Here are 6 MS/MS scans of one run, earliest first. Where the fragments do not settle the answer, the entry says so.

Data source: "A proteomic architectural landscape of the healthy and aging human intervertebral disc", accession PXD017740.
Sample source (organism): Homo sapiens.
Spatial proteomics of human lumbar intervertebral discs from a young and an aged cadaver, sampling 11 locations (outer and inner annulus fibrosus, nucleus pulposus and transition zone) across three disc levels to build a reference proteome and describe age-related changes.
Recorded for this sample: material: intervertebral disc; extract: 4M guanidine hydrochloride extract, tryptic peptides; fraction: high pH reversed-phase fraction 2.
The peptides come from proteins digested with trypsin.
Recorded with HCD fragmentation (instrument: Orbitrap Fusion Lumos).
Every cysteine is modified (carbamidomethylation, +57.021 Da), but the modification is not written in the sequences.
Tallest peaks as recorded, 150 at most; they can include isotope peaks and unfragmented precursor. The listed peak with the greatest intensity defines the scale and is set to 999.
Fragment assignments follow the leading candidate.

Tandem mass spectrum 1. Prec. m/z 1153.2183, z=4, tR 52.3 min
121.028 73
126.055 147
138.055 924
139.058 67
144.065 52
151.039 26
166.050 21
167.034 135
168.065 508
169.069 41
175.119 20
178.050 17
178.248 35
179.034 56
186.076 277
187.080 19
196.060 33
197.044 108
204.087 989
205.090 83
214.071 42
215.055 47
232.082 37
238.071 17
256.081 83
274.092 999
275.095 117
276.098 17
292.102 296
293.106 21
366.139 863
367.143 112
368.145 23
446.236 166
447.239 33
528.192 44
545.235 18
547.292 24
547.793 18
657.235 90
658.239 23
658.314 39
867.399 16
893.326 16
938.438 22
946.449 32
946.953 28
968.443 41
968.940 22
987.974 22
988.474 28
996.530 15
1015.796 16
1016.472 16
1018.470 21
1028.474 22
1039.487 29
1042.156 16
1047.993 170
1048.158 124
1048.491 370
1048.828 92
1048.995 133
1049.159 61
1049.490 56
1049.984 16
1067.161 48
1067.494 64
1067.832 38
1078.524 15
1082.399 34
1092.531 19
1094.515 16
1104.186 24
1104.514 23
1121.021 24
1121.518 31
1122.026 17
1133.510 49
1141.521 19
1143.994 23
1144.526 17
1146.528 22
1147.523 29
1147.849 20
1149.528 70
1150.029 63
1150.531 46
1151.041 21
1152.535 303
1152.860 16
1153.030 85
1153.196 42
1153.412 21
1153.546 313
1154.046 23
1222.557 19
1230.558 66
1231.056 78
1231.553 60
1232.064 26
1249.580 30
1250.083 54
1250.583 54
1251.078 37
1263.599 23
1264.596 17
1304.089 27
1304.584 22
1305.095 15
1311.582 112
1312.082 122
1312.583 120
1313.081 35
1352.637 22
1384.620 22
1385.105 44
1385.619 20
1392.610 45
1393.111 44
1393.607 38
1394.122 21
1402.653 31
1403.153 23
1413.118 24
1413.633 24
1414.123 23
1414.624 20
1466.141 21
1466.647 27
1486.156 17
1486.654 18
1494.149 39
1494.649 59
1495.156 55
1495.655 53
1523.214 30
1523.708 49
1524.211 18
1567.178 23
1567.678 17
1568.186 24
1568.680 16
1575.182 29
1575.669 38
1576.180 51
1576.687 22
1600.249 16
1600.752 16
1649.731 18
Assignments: 175.119 y1 +R, 446.236 y4 +PSS, 658.314 y6 +PD, 138.055 HexNAc fragment, 144.065 HexNAc fragment, 168.065 HexNAc-2H2O, 186.076 HexNAc-H2O, 204.087 HexNAc, 274.092 NeuAc-H2O, 292.102 NeuAc, 366.139 HexHexNAc, 528.192 Hex2HexNAc, 657.235 HexHexNAcNeuAc, 946.449 Y0^2+, 1047.993 Y1^2+, 1121.021 Y1+Fuc^2+, 1149.528 Y2^2+, 1222.557 Y2+Fuc^2+, 1230.558 Y3^2+, 1311.582 Y4^2+, 1392.610 Y5^2+, 139.058 HexNAc fragment iso1, 169.069 HexNAc-2H2O iso1, 187.080 HexNAc-H2O iso1, 205.090 HexNAc iso1, 275.095 NeuAc-H2O iso1, 276.098 NeuAc-H2O iso2, 293.106 NeuAc iso1, 367.143 HexHexNAc iso1, 368.145 HexHexNAc iso2, 447.239 y4 iso1, 658.239 HexHexNAcNeuAc iso1, 946.953 Y0^2+ iso1, 1048.491 Y1^2+ iso1, 1048.995 Y1^2+ iso2, 1049.490 Y1^2+ iso3, 1121.518 Y1+Fuc^2+ iso1, 1122.026 Y1+Fuc^2+ iso2, 1150.029 Y2^2+ iso1, 1150.531 Y2^2+ iso2, 1151.041 Y2^2+ iso3, 1231.056 Y3^2+ iso1, 1231.553 Y3^2+ iso2, 1232.064 Y3^2+ iso3, 1312.082 Y4^2+ iso1, 1312.583 Y4^2+ iso2, 1313.081 Y4^2+ iso3, 1393.111 Y5^2+ iso1, 1393.607 Y5^2+ iso2
Candidates, best first:
* TVYVHAN[Glycan:HexNAc5Hex6Fuc1NeuAc2]QTGYPDPSSR via the M+2 peak	0.90
Explained intensity: 66%
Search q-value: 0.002
Source protein: Aggrecan core protein (ACAN, P16112)
Species: Homo sapiens
Measured neutral mass: 4608.844 Da (M+2 peak)

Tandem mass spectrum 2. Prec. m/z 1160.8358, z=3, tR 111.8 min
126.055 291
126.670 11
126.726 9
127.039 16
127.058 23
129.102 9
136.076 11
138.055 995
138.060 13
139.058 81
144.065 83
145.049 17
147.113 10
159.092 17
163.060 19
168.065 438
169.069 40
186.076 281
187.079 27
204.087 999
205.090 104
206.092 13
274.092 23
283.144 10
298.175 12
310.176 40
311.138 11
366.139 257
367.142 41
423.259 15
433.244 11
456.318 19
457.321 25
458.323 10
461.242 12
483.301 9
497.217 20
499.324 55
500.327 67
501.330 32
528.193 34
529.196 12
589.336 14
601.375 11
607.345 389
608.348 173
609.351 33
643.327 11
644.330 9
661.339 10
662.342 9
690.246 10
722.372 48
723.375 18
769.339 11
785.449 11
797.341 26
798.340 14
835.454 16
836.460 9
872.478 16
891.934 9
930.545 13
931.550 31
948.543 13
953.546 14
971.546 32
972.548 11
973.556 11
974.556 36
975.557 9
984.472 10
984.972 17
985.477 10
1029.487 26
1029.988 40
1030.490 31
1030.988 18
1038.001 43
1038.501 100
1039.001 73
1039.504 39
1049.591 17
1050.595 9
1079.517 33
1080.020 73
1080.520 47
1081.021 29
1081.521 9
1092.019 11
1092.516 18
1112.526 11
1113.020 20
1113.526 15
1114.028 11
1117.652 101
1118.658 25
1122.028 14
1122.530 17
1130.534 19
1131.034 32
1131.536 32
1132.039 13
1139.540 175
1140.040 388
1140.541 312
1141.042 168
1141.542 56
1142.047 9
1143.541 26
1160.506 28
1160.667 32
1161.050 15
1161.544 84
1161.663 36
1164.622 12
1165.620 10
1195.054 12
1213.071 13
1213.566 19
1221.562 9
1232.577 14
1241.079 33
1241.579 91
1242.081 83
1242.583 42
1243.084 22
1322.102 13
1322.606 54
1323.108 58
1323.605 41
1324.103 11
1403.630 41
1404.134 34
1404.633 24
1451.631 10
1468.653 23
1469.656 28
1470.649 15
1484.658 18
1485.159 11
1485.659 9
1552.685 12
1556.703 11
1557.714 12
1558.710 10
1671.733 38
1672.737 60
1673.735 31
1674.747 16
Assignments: 310.176 y2 +YK, 423.259 y3 +L, 607.345 y5 +PS, 722.372 y6 +D, 835.454 y7 +L, 948.543 y8 +L, 1049.591 y9 +T, 1164.622 y10 +D, 311.138 b2 +YF, 497.217 b3 +W, 797.341 b5 +YH, 1468.653 b11, 129.102 y1-18, 589.336 y5-18, 1451.631 b11-17, 283.144 a2, 138.055 HexNAc fragment, 144.065 HexNAc fragment, 168.065 HexNAc-2H2O, 186.076 HexNAc-H2O, 204.087 HexNAc, 366.139 HexHexNAc, 528.193 Hex2HexNAc, 1038.001 Y0^2+, 1139.540 Y1^2+, 1241.079 Y2^2+, 1322.102 Y3^2+, 298.175 int PSL, 461.242 int PSLY, 136.076 immonium Y, 159.092 immonium W, 139.058 HexNAc fragment iso1, 169.069 HexNAc-2H2O iso1, 187.079 HexNAc-H2O iso1, 205.090 HexNAc iso1, 206.092 HexNAc iso2, 367.142 HexHexNAc iso1, 529.196 Hex2HexNAc iso1, 608.348 y5 iso1, 609.351 y5 iso2, 723.375 y6 iso1, 798.340 b5 iso1, 836.460 y7 iso1, 1038.501 Y0^2+ iso1, 1039.001 Y0^2+ iso2, 1039.504 Y0^2+ iso3, 1050.595 y9 iso1, 1140.040 Y1^2+ iso1, 1140.541 Y1^2+ iso2, 1141.042 Y1^2+ iso3, 1165.620 y10 iso1, 1241.579 Y2^2+ iso1, 1242.081 Y2^2+ iso2, 1242.583 Y2^2+ iso3, 1469.656 b11 iso1, 1470.649 b11 iso2
Candidates, best first:
* YFWYHNDTLLDPSLYK plus an N-glycan near 1403 Da; its composition is open, taking the precursor as the M+2 isotope peak	0.90
Measured neutral mass: 3479.486 Da

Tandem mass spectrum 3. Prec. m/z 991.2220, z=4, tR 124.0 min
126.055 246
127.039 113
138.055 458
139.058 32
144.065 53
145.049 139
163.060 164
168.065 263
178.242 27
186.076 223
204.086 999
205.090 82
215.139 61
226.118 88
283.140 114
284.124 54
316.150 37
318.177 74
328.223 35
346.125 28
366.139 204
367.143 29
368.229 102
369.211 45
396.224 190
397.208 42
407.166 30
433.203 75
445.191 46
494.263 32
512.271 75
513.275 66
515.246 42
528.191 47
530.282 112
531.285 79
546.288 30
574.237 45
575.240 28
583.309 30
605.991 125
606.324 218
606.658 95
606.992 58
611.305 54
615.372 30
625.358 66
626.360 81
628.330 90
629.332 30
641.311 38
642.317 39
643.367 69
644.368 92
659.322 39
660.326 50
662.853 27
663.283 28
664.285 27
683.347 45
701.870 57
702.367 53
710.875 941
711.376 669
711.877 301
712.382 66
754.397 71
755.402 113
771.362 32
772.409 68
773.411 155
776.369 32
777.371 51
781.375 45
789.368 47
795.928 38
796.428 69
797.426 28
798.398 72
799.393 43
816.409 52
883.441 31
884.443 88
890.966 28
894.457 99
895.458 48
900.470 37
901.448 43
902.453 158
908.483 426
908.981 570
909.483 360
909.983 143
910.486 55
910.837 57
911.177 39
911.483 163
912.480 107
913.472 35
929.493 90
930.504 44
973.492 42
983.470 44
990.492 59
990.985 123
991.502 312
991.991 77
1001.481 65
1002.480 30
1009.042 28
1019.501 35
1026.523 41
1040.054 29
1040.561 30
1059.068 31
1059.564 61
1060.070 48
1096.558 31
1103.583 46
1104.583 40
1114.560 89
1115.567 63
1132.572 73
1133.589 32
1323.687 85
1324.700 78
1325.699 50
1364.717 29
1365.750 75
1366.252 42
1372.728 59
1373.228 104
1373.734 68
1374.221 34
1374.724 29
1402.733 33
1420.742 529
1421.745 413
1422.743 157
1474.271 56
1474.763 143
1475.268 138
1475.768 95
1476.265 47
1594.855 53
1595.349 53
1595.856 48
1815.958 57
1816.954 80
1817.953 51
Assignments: 318.177 y3 +GNK, 433.203 y4 +D, 546.288 y5 +L, 683.347 y6 +H, 796.428 y7 +L, 1026.523 y9 +TE, 1323.687 y12 +PSL, 1420.742 y13 +P, 710.875 y13^2+, 795.928 y15^2+ +GL, 1815.958 y17 +PQ, 908.483 y17^2+, 605.991 y17^3+, 1059.068 y20^2+ +TSI, 515.246 b5, 628.330 b6 +I, 816.409 b8 +TS, 929.493 b9 +I, 1402.733 y13-18, 701.870 y13-18^2+, 611.305 b6-17, 798.398 b8-18, 911.483 b9-18, 138.055 HexNAc fragment, 144.065 HexNAc fragment, 168.065 HexNAc-2H2O, 186.076 HexNAc-H2O, 204.086 HexNAc, 366.139 HexHexNAc, 528.191 Hex2HexNAc, 1372.728 Y0^2+, 1474.271 Y1^2+, 215.139 int IT, 226.118 int PQ, 283.140 int PQG, 396.224 int IPQG, 139.058 HexNAc fragment iso1, 205.090 HexNAc iso1, 367.143 HexHexNAc iso1, 606.324 y17^3+ iso1, 606.658 y17^3+ iso2, 606.992 y17^3+ iso3, 629.332 b6 iso1, 702.367 y13-18^2+ iso1, 711.376 y13^2+ iso1, 711.877 y13^2+ iso2, 712.382 y13^2+ iso3, 797.426 y7 iso1, 908.981 y17^2+ iso1, 909.483 y17^2+ iso2, 909.983 y17^2+ iso3, 912.480 b9-18 iso1, 930.504 b9 iso1, 1059.564 y20^2+ iso1, 1060.070 y20^2+ iso2, 1324.700 y12 iso1, 1325.699 y12 iso2, 1373.228 Y0^2+ iso1, 1373.734 Y0^2+ iso2, 1421.745 y13 iso1, 1422.743 y13 iso2, 1474.763 Y1^2+ iso1, 1475.268 Y1^2+ iso2, 1475.768 Y1^2+ iso3, 1816.954 y17 iso1, 1817.953 y17 iso2
Candidates, best first:
* IADTN[Glycan:HexNAc2Hex5]ITSIPQGLPPSLTELHLDGNK via the M+1 peak	0.90
Explained intensity: 67%
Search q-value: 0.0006
Source protein: Decorin (DCN, P07585)
Species: Homo sapiens
Measured neutral mass: 3960.859 Da (M+1 peak)

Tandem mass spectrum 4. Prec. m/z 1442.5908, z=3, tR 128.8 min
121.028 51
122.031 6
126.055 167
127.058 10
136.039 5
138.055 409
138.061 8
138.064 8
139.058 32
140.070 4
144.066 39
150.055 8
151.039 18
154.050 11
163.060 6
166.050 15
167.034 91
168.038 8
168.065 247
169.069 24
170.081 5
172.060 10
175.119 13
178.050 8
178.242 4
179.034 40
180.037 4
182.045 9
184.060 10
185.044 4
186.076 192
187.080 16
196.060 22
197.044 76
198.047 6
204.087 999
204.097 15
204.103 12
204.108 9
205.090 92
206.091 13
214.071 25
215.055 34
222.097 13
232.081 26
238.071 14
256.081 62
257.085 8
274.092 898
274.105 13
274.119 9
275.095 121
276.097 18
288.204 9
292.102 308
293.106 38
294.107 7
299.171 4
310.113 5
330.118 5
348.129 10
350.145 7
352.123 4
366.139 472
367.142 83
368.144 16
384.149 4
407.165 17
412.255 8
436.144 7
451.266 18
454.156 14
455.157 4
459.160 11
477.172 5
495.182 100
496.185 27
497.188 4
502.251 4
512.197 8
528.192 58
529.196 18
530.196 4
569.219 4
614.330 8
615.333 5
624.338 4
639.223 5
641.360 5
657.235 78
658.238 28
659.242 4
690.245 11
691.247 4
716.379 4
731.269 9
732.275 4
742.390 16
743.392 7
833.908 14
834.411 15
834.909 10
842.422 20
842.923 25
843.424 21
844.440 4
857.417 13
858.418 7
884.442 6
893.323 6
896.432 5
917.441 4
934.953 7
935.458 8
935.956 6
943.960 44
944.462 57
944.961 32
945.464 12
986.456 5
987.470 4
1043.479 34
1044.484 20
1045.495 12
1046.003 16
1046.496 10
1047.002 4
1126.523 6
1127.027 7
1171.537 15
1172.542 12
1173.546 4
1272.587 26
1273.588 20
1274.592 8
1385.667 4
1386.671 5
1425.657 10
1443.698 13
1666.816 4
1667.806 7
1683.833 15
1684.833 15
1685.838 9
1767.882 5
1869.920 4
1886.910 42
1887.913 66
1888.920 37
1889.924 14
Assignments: 175.119 y1 +R, 451.266 y3 +YL, 742.390 y5 +QY, 857.417 y6 +D, 1043.479 y8 +GE, 1171.537 y9 +Q, 1272.587 y10 +T, 138.055 HexNAc fragment, 144.066 HexNAc fragment, 168.065 HexNAc-2H2O, 186.076 HexNAc-H2O, 204.087 HexNAc, 274.092 NeuAc-H2O, 292.102 NeuAc, 366.139 HexHexNAc, 528.192 Hex2HexNAc, 657.235 HexHexNAcNeuAc, 842.422 Y0^2+, 943.960 Y1^2+, 1683.833 Y0, 1886.910 Y1, 299.171 int ANL, 139.058 HexNAc fragment iso1, 169.069 HexNAc-2H2O iso1, 187.080 HexNAc-H2O iso1, 275.095 NeuAc-H2O iso1, 276.097 NeuAc-H2O iso2, 293.106 NeuAc iso1, 294.107 NeuAc iso2, 367.142 HexHexNAc iso1, 368.144 HexHexNAc iso2, 529.196 Hex2HexNAc iso1, 530.196 Hex2HexNAc iso2, 658.238 HexHexNAcNeuAc iso1, 659.242 HexHexNAcNeuAc iso2, 743.392 y5 iso1, 842.923 Y0^2+ iso1, 843.424 Y0^2+ iso2, 858.418 y6 iso1, 944.462 Y1^2+ iso1, 944.961 Y1^2+ iso2, 945.464 Y1^2+ iso3, 1044.484 y8 iso1, 1045.495 y8 iso2, 1046.496 y8 iso3, 1172.542 y9 iso1, 1173.546 y9 iso2, 1273.588 y10 iso1, 1274.592 y10 iso2, 1684.833 Y0 iso1, 1685.838 Y0 iso2, 1887.913 Y1 iso1, 1888.920 Y1 iso2, 1889.924 Y1 iso3
Candidates, best first:
* LANLTQGEDQYYLR carrying about 2642 Da of N-glycan of unsettled composition	0.90
Measured neutral mass: 4324.751 Da

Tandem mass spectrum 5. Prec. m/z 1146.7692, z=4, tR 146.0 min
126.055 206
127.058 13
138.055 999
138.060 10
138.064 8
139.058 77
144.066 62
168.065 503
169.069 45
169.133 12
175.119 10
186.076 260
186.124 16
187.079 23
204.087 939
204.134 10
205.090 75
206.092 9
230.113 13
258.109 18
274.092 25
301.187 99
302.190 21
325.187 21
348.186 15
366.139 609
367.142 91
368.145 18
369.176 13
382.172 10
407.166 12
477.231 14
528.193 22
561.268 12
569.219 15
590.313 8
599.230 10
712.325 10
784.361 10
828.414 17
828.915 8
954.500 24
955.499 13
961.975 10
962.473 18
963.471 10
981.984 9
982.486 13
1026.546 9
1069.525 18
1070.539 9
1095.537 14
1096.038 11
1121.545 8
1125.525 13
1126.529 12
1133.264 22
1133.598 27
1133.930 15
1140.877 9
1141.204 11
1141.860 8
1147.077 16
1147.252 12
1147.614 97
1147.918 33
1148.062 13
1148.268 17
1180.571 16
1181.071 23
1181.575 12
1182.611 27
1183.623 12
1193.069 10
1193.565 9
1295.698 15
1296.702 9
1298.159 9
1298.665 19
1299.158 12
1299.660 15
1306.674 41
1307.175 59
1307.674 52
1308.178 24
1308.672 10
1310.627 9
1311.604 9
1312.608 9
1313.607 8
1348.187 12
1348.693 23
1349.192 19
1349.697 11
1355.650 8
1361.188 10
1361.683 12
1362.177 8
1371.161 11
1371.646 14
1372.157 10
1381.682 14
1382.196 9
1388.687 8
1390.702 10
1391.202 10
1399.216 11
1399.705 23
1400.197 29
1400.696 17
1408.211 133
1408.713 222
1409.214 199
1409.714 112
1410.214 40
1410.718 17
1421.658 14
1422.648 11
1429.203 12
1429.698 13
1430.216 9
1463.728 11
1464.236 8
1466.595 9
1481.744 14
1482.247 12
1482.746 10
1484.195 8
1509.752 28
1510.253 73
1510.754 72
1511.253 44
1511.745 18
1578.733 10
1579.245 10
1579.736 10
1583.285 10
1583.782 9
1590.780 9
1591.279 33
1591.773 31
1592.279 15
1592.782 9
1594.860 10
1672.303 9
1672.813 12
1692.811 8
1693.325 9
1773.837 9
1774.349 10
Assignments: 348.186 y3 +NSK, 477.231 y4 +E, 954.500 y8, 1069.525 y9 +D, 1182.611 y10 +L, 1295.698 y11 +I, 561.268 b5, 230.113 y4-18^2+, 138.055 HexNAc fragment, 144.066 HexNAc fragment, 168.065 HexNAc-2H2O, 186.076 HexNAc-H2O, 204.087 HexNAc, 366.139 HexHexNAc, 528.193 Hex2HexNAc, 1306.674 Y0^2+, 1408.211 Y1^2+, 1509.752 Y2^2+, 139.058 HexNAc fragment iso1, 169.069 HexNAc-2H2O iso1, 187.079 HexNAc-H2O iso1, 205.090 HexNAc iso1, 206.092 HexNAc iso2, 367.142 HexHexNAc iso1, 368.145 HexHexNAc iso2, 955.499 y8 iso1, 1183.623 y10 iso1, 1296.702 y11 iso1, 1307.175 Y0^2+ iso1, 1307.674 Y0^2+ iso2, 1308.178 Y0^2+ iso3, 1408.713 Y1^2+ iso1, 1409.214 Y1^2+ iso2, 1409.714 Y1^2+ iso3, 1510.253 Y2^2+ iso1, 1510.754 Y2^2+ iso2, 1511.253 Y2^2+ iso3
Candidates, best first:
* AFENVTDLQWLILDHNLLENSK carrying about 1972 Da of N-glycan of unsettled composition	0.90
Measured neutral mass: 4583.048 Da

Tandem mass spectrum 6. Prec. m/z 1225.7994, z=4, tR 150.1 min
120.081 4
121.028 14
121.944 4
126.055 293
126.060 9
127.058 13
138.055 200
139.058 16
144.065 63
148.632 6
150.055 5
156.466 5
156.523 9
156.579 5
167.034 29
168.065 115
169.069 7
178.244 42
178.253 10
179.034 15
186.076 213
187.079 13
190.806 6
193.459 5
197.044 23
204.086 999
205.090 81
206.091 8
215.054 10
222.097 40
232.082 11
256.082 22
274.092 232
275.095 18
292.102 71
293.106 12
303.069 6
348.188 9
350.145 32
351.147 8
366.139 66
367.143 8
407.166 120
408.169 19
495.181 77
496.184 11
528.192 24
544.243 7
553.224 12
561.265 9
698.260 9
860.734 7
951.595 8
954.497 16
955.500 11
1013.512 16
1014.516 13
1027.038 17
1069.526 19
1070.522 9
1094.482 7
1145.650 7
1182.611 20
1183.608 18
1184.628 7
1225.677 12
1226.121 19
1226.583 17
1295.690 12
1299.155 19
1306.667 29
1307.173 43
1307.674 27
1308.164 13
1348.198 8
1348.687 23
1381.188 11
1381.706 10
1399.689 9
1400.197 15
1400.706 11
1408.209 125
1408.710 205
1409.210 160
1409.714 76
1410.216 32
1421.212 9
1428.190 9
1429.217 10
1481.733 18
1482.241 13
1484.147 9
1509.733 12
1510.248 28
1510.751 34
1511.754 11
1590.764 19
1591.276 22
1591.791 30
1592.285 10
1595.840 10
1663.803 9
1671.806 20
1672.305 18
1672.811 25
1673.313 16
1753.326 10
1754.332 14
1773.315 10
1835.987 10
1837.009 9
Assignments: nothing assigned
Candidates, best first: no reliable match
Measured neutral mass: 4899.168 Da